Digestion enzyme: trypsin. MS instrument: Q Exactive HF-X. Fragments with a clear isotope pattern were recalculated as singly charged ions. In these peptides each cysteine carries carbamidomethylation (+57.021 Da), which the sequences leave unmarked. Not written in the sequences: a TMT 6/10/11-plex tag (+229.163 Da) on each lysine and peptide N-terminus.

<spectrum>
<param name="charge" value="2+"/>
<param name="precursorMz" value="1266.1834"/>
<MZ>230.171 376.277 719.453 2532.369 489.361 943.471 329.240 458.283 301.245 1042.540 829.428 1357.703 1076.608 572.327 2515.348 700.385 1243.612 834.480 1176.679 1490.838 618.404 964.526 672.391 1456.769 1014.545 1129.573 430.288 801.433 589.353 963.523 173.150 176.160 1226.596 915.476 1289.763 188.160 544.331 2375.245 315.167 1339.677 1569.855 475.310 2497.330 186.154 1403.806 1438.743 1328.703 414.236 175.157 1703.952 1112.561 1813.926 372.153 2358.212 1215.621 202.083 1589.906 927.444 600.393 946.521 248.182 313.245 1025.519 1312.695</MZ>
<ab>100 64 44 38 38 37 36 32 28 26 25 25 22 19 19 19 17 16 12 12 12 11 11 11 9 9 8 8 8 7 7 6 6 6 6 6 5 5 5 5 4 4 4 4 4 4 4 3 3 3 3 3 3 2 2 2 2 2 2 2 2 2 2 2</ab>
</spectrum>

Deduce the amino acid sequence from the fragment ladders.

The precursor m/z of 1266.1834 at charge 2+ translates to a neutral mass of 2530.352 Da.

The y ions, taken from the C-terminus, build up from water plus a proton (19.018):
y1 376.277: +357.259 = K(+229.16)
y2 489.361: +113.084 = L/I
y3 618.404: +129.043 = E
y4 719.453: +101.049 = T
y5 834.480: +115.027 = D
y6 963.523: +129.043 = E
y7 1076.608: +113.085 = L/I
Final y -> MH+: 1454.75 = an open gap

Beginning at a proton (1.007), read the b ions from the N-terminus:
b1 329.240: +328.233 = V with the terminal +229.16
b2 458.283: +129.043 = E
b3 572.327: +114.044 = N
b4 700.385: +128.058 = Q
b5 829.428: +129.043 = E
b6 943.471: +114.043 = N
b7 1042.540: +99.069 = V
b8 1129.573: +87.033 = S
b9 1243.612: +114.039 = N

Given the precursor mass, the b ion at 1243.612 and the y ion at 1076.608 break bonds that are 212.15 apart: a mass that would fit L/I + V

From these steps alone: VENQENVSN[212.15]LEDTELK. Each L may be isoleucine.

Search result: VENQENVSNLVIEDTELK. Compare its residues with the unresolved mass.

- LV: calculated 212.152, observed 212.15
Whole peptide: calculated 2530.353 Da, measured 2530.352.

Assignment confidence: very high
Peak labels:
202.083 → SN internal
230.171 → cleaved tag
301.245 → a(1)
315.167 → SNL internal
329.240 → b(1)
372.153 → ENQ internal
376.277 → y(1)
414.236 → VSNL internal
430.288 → a(2)
458.283 → b(2)
489.361 → y(2)
544.331 → a(3)
572.327 → b(3)
600.393 → y(3)-H2O
618.404 → y(3)
672.391 → a(4)
700.385 → b(4)
719.453 → y(4)
801.433 → a(5)
829.428 → b(5)
834.480 → y(5)
915.476 → a(6)
943.471 → b(6)
963.523 → y(6)
1014.545 → a(7)
1025.519 → b(7)-NH3
1042.540 → b(7)
1076.608 → y(7)
1129.573 → b(8)
1215.621 → a(9)
1226.596 → b(9)-NH3
1243.612 → b(9)
1339.677 → b(10)-NH3
1438.743 → b(11)-NH3